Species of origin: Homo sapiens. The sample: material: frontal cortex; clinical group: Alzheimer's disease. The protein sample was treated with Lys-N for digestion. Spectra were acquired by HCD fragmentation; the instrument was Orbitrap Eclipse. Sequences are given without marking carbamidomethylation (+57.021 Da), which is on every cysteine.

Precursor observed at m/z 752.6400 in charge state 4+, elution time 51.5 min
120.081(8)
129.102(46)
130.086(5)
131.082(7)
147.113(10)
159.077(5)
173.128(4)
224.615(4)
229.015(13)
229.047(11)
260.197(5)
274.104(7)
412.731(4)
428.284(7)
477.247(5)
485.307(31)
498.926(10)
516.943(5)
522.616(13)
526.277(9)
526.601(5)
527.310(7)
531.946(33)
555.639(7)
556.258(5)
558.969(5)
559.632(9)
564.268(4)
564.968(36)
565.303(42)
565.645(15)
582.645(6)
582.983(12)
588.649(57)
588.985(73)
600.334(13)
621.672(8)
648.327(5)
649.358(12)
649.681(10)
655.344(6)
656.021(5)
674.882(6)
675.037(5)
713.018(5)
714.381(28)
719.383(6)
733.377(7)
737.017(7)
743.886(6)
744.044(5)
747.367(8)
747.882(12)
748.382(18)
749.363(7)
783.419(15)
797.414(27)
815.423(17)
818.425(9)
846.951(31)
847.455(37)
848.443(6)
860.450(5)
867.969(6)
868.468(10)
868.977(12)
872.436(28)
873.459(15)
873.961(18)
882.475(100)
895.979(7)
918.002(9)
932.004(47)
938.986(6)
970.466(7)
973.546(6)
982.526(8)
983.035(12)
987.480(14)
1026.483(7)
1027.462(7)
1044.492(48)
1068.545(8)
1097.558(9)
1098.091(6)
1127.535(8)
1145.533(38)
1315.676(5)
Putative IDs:
1. KGIIDSTHTEQRQVVAVTGDGTNDGPALK (near certain, 99%)
Modified residues: none
Elemental formula: C126H211N39O46
Mass error: -2.0 ppm
Share of listed intensity explained: 73%
Backbone bonds with an ion: 17 of 28
From protein: Plasma membrane calcium-transporting ATPase 2 (ATP2B2, Q01814)
Protein positions: 801-829
Residues whose order the peaks leave open: K1-D5, S6-T9, E10-Q13, P26-A27
Assigned peaks: y1-H2O = 129.102, y1-NH3 = 130.086, TG-CO internal = 131.082, y1 = 147.113, TG internal = 159.077, y2 = 260.197, TGD internal = 274.104, y4 = 428.284, b9++ = 477.247, y5 = 485.307, b13+++ = 498.926, b5 = 527.310, b14+++ = 531.946, y12-H2O++ = 564.268, b15+++ = 564.968, b15+++ 13C = 565.303, b16+++ = 588.649, b16+++ 13C = 588.985, y6 = 600.334, b17+++ = 621.672, b18+++ = 655.344, y7 = 714.381, b13++ = 747.882, precursor-NH3++++ = 748.382, b14++ = 797.414, y8 = 815.423, b15++ = 846.951, b15++ 13C = 847.455, y9 = 872.436, b16-H2O++ = 873.459, b16-NH3++ = 873.961, b16++ = 882.475, b17++ = 932.004, b18++ = 982.526, b18++ 13C = 983.035, y10 = 987.480, y11-H2O = 1026.483, y11-NH3 = 1027.462, y11 = 1044.492, b20++ = 1068.545, y12-H2O = 1127.535, y12 = 1145.533